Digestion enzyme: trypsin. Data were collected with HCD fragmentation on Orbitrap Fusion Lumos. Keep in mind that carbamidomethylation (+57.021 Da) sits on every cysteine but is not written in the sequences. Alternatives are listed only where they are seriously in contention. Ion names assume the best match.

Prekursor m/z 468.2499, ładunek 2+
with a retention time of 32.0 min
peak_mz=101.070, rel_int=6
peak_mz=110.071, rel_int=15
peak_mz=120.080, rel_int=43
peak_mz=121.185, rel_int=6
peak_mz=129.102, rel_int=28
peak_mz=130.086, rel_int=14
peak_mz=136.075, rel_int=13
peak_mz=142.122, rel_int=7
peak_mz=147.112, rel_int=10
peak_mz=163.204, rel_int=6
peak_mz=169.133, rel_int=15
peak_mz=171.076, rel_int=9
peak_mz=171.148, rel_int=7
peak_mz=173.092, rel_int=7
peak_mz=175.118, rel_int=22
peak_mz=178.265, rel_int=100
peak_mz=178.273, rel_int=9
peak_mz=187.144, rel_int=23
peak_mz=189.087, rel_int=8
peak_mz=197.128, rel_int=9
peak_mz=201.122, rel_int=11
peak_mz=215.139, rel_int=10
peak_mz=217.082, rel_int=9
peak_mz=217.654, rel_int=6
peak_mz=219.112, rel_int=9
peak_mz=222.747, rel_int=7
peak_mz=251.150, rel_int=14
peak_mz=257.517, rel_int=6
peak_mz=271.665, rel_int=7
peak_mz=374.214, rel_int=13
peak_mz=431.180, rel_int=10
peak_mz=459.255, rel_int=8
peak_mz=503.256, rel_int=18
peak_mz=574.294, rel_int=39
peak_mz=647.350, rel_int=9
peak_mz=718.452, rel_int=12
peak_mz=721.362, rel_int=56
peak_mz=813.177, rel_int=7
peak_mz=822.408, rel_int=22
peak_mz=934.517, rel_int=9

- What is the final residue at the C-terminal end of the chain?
  Arginine (R)

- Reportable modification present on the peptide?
  No reportable modification.

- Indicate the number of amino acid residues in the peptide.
  Length: 8 residues.

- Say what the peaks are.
  imm. Q at 101.070 | imm. F at 120.080 | y1 at 175.118 | a2 at 187.144 | b2-H2O at 197.128 | b2 at 215.139 | y3 at 374.214 | y4 at 503.256 | y5 at 574.294 | y6 at 721.362 | y7 at 822.408

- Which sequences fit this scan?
  LTFAEAQR
Posterior probability: 99%

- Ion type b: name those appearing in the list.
  b2.

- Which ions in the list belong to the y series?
  y1, y3, y4, y5, y6 and y7.

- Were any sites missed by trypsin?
  No missed sites.